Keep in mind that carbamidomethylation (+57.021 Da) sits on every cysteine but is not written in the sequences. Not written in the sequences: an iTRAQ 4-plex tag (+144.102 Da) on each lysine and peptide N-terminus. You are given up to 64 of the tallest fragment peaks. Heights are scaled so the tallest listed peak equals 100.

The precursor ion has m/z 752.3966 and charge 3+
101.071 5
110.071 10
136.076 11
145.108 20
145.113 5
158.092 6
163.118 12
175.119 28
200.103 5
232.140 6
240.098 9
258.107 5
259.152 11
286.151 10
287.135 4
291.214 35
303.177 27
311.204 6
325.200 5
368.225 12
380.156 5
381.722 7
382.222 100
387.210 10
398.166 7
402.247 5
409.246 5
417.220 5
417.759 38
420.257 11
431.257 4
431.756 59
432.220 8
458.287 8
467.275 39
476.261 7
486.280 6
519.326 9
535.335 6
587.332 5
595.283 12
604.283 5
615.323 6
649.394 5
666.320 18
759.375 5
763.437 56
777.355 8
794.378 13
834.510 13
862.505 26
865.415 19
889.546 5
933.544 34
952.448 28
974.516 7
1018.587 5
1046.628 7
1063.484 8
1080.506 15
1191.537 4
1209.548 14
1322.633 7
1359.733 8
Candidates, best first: {"KTMNVAIEQSAQAYEQR": "99%"}
Mods: only the fixed ones; Explained intensity: 70%; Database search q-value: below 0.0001; From protein: Coiled-coil domain-containing protein 63 (Ccdc63, Q8CDV6); Neutral mass: 2254.168 Da; Residues the ladder does not order: K1-M3
Identified fragments: b4^2 = 382.22; b5^2 = 431.76; b4 = 763.44; b6^2 = 467.28; b6 = 933.54; y1 = 175.12; y8 = 952.45; y2 = 303.18; b5 = 862.51; cleaved tag = 145.11; y7 = 865.42; y5 = 666.32; y9 = 1080.51; y10 = 1209.55; y6 = 794.38; a5 = 834.51; y4 = 595.28; immonium Y = 136.08; y2-NH3 = 286.15; internal EQ-H2O = 240.10; y9-NH3 = 1063.48; y3 = 432.22; y6-NH3 = 777.36; b7 = 1046.63; y11 = 1322.63; y1-NH3 = 158.09; internal EQ = 258.11; immonium Q = 101.07; internal AQ = 200.10; b3^2 = 325.20; b3 = 649.39; y10-H2O = 1191.54; internal QSA = 287.14

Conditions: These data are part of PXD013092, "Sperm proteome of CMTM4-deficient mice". The sample derives from Mus musculus. Sample conditions: material: sperm; itraq mix: Cmtm4 knockout and wild type. Proteolytic enzyme: trypsin. Data acquired on Q Exactive.